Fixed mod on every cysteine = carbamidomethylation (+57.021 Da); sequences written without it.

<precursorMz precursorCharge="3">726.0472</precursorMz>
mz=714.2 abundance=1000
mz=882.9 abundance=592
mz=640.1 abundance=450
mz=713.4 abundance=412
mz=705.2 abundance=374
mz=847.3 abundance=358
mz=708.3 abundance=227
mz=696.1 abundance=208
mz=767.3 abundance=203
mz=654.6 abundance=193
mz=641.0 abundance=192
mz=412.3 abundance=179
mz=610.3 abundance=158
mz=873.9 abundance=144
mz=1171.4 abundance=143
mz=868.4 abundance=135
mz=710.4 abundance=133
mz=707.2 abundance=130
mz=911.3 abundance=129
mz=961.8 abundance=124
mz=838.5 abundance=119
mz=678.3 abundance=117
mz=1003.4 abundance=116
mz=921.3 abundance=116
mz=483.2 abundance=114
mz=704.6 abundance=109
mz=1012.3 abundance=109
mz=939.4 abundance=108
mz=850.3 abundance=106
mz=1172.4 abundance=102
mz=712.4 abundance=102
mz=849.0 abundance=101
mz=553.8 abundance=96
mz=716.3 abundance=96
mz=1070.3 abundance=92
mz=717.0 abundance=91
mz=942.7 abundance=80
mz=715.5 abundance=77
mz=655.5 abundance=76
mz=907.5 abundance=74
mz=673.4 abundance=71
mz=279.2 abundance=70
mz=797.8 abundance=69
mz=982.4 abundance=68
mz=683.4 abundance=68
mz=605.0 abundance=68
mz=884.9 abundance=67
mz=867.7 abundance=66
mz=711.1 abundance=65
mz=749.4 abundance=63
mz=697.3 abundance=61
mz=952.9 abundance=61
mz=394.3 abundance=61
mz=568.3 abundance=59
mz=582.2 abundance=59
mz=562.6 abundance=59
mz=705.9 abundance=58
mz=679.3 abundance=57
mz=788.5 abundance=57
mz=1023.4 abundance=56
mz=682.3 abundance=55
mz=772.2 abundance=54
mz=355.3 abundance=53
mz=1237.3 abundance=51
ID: CLAVHPDMVTIATGQVAGTTK(+6) (confident)
Mods: a heavy SILAC label on K21
Chemical formula: C86[13C]6H156N26O30S2
Monoisotopic mass: 2175.1123 Da
Explained intensity: 44%
Source protein: Echinoderm microtubule-associated protein-like 2 (Eml2, Q7TNG5)
Precursor neutral mass: 2175.120 Da
Peak identities: y4 412.3, y5 483.2, y6 582.2, y7 710.4, y8 767.3, y9 868.4, y10 939.4, b6 678.3, b9 1023.4, b10(2+) 562.6, b12(2+) 654.6, b13(2+) 705.2, b15(2+) 797.8, b16(2+) 847.3, b17(2+) 882.9, b18(2+) 911.3, b19(2+) 961.8, b20(2+) 1012.3, y8-H2O 749.4, y12-H2O(2+) 568.3, y14-H2O(2+) 683.4, b10-H2O(2+) 553.8, b11-H2O(2+) 610.3, b16-H2O(2+) 838.5, b17-H2O(2+) 873.9, b19-H2O(2+) 952.9, b6 iso1 679.3

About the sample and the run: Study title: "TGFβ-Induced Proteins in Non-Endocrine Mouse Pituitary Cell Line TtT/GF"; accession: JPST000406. The biological material was derived from Mus musculus. Experimental condition: strain: TtT/GF; material: cultured cells; silac mix: vehicle (light) and SB431542 TGFβ receptor I inhibitor (heavy); fraction: fraction 13. Cleaved with trypsin. These spectra were measured on LTQ Orbitrap. Fragment m/z values are accurate only to about 0.5.